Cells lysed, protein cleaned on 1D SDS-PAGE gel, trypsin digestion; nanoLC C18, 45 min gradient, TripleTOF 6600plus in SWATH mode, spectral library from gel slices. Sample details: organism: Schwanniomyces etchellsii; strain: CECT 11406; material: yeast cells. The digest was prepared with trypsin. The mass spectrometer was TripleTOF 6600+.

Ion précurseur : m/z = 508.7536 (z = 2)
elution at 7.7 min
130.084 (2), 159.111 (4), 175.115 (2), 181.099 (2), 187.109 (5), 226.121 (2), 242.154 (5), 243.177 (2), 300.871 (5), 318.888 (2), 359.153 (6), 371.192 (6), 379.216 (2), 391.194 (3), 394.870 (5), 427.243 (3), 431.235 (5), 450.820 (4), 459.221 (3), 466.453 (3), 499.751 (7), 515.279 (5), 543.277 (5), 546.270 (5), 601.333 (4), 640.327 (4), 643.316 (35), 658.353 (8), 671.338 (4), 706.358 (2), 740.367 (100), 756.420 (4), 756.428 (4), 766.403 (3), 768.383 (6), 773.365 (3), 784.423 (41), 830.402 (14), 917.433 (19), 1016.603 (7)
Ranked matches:
  VSGDGPISER (high, 99%)
Elemental formula: C41H69N13O17
Error: -0.8 ppm
Intensity explained: 21%
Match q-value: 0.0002
Ion assignments:
y(3)	391.194
y(5)	601.333
y(6)	658.353
y(8)	830.402
y(9)	917.433
y(9)(2+)	459.221
b(2)	187.109
b(4)	359.153
b(3)-H2O	226.121
a(2)	159.111
parent-H2O(2+)	499.751